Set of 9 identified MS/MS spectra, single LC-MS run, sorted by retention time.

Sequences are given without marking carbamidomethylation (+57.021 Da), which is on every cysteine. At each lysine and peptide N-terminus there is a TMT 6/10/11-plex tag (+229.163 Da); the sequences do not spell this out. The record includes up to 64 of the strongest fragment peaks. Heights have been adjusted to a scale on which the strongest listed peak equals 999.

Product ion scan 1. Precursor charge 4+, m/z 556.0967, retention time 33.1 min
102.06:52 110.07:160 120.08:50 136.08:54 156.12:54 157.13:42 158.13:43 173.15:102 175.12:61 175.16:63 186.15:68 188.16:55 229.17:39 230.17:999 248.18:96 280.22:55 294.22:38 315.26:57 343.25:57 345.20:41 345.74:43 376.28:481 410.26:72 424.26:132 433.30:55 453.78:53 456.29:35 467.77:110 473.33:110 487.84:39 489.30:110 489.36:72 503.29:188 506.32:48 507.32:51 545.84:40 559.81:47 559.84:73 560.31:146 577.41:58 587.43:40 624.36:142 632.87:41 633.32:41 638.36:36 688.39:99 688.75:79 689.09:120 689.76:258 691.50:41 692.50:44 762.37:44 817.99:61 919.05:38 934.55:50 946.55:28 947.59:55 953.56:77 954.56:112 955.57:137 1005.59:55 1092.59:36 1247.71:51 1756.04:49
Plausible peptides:
1) KMESALEQIKK (98%)
Fragment annotation: 230.17 cleaved tag, 376.28 y1, 503.29 b5++, 624.36 b7++, 424.26 b3++, 467.77 b4++, 688.39 b8++, 559.84 b6++, 817.99 y10++, 1005.59 b5, 102.06 immonium E, 1247.71 b7, 934.55 b4, 587.43 b1, 487.84 y4++, 294.22 b1++

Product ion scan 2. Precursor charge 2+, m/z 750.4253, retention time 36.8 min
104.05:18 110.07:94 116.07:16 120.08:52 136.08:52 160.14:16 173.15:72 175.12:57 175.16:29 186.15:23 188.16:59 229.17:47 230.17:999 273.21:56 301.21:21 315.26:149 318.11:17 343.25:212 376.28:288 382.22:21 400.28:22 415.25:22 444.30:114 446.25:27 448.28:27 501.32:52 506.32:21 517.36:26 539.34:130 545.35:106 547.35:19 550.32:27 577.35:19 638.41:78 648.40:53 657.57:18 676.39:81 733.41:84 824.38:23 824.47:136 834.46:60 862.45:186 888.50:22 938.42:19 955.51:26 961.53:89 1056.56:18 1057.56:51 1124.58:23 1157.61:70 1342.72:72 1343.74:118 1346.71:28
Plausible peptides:
1) LTTMGEVYK (99%)
Fragment annotation: 230.17 cleaved tag, 376.28 y1, 343.25 b1, 862.45 b6, 315.26 a1, 824.47 y5, 539.34 y2, 444.30 b2, 545.35 b3, 961.53 b7, 733.41 b5, 676.39 b4, 638.41 y3, 1157.61 y8, 834.46 a6, 648.40 a4, 136.08 immonium Y, 955.51 y6, 517.36 a3, 1124.58 b8, 1056.56 y7, 104.05 immonium M, 318.11 int. MGE

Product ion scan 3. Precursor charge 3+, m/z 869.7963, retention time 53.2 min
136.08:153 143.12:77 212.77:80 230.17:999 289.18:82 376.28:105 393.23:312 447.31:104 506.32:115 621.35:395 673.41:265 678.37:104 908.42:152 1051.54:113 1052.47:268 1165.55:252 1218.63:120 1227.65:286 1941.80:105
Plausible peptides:
1) YLDGDDSGIVVMGINRPEAK (99%)
Fragment annotation: 230.17 cleaved tag, 621.35 b3, 393.23 b1, 1052.47 b8, 673.41 y4, 1165.55 b9, 136.08 immonium Y, 908.42 b6, 506.32 b2, 1051.54 y18++, 376.28 y1, 678.37 b4, 447.31 y2

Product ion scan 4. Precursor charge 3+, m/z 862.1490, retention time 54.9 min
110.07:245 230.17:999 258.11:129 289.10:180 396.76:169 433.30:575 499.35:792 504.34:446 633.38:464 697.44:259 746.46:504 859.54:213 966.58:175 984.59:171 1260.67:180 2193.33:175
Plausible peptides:
1) VVAPTISSPVCQEQLIEAGK (90%)
Fragment annotation: 230.17 cleaved tag, 499.35 b3, 433.30 y2, 746.46 y5, 633.38 y4, 504.34 y3, 697.44 b5, 859.54 y6, 289.10 int. CQ, 966.58 b8-H2O, 984.59 b8, 258.11 int. QE

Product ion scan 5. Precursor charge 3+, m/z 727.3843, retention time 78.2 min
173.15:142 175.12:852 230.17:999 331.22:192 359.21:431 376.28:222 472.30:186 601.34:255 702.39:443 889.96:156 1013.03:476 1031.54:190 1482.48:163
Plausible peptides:
1) ELETLTDMKEELDR (90%)
Fragment annotation: 230.17 cleaved tag, 175.12 y1, 702.39 b4, 359.21 b1, 601.34 b3, 331.22 a1, 1031.54 b7, 472.30 b2

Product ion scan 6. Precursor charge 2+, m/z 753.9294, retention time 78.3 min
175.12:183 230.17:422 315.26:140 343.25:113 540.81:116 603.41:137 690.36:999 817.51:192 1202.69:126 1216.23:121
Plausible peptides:
1) IIFVDPSMTVR (90%)
Fragment annotation: 690.36 y6, 230.17 cleaved tag, 817.51 b5, 175.12 y1, 315.26 a1, 603.41 b3, 343.25 b1

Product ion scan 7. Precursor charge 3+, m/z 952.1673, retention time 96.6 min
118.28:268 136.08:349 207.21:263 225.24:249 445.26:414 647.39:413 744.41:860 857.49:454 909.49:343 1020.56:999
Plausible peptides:
1) QSPTTIYLPTGETLDVFDAAEK (90%)
Fragment annotation: 1020.56 b7, 744.41 b5, 857.49 b6, 445.26 b2, 647.39 y4, 136.08 immonium Y, 909.49 y6

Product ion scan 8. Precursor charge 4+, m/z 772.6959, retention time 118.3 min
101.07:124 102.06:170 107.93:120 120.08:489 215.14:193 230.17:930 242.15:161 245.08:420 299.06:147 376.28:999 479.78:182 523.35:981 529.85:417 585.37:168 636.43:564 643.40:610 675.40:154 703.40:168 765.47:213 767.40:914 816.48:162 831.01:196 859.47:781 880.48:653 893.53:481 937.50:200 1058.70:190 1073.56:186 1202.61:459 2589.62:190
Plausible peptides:
1) AGLTASEVDELLTLATSQPIKDK (90%)
Fragment annotation: 376.28 y1, 230.17 cleaved tag, 859.47 b7, 643.40 b5, 1202.61 b10, 529.85 y5++, 1058.70 y5, 1073.56 b9, 102.06 immonium E, 585.37 y6-NH3++, 101.07 immonium Q

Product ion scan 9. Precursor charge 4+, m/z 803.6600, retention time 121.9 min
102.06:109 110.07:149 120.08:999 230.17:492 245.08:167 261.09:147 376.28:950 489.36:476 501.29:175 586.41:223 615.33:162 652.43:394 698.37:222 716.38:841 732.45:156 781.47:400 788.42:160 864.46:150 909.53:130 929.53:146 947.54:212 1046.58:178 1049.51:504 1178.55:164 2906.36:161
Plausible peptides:
1) GVDNTFADELMELSTALEHQEYIK (90%)
Fragment annotation: 120.08 immonium F, 376.28 y1, 716.38 b5, 1049.51 b8, 230.17 cleaved tag, 489.36 y2, 781.47 y4, 652.43 y3, 698.37 b5-H2O, 1046.58 y6, 501.29 b3, 245.08 int. DE, 1178.55 b9, 615.33 b4, 110.07 immonium H, 261.09 int. ME, 909.53 y5, 102.06 immonium E

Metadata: organism=Danio rerio. The sample: material: testis; time: 21 days exposure. Protease used: trypsin. Instrument used: Q Exactive.